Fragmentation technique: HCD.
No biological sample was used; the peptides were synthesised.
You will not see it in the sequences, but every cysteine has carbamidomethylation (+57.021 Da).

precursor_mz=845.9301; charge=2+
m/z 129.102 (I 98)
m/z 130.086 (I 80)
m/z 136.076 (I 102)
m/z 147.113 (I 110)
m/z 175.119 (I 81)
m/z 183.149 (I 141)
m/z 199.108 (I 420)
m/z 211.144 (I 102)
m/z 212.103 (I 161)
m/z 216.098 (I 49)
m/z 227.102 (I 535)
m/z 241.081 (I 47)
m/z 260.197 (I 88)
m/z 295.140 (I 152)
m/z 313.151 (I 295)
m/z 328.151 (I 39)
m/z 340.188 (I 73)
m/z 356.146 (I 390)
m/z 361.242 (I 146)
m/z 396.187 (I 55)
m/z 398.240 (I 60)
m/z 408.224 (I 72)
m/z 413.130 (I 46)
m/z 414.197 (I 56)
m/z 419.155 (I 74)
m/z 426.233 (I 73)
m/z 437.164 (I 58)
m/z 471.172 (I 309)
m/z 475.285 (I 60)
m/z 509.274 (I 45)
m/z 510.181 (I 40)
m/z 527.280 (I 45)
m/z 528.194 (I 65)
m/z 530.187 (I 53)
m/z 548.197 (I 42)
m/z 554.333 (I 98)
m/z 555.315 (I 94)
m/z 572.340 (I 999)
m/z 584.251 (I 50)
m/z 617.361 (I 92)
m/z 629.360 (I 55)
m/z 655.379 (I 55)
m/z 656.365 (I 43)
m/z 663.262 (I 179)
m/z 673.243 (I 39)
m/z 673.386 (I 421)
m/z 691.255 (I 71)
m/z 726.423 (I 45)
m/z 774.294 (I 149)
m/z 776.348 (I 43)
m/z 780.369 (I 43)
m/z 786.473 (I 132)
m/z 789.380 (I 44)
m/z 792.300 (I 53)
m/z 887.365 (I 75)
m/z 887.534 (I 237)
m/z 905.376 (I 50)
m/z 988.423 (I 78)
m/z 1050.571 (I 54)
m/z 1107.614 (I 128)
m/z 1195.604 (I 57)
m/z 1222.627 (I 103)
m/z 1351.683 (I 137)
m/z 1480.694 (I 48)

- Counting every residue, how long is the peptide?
  It has 15 residues.

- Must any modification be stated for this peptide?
  None.

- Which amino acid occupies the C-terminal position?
  It is lysine (K).

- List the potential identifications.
  1) IPEEDGYTITPNTLK (confident, 99%)

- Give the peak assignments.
  572.340 -> y5, 227.102 -> internal PE, 673.386 -> y6, 199.108 -> internal TP, 356.146 -> internal PEE, 471.172 -> internal PEED, 313.151 -> internal TPN, 887.534 -> y8, 212.103 -> internal PN, 295.140 -> internal TPN-H2O, 361.242 -> y3, 183.149 -> a2, 1351.683 -> y12, 786.473 -> y7, 1107.614 -> y10, 147.113 -> y1, 1222.627 -> y11, 136.076 -> imm. Y, 211.144 -> b2, 554.333 -> y5-H2O, 129.102 -> y1-H2O, 555.315 -> y5-NH3, 260.197 -> y2, 130.086 -> y1-NH3, 887.365 -> b8-H2O, 426.233 -> internal ITPN, 340.188 -> b3, 691.255 -> internal PEEDGY, 528.194 -> internal PEEDG, 475.285 -> y4, 437.164 -> internal DGYT, 414.197 -> internal TPNT, 655.379 -> y6-H2O, 1050.571 -> y9, 905.376 -> b8, 584.251 -> b5, 216.098 -> internal NT, 1480.694 -> y13, 789.380 -> y14^2, 656.365 -> y6-NH3, 780.369 -> y14-H2O^2

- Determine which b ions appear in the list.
  b2, b3, b5 and b8.

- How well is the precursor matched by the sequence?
  The theoretical value, m/z 845.9303, yields a relative error of -0.3 ppm.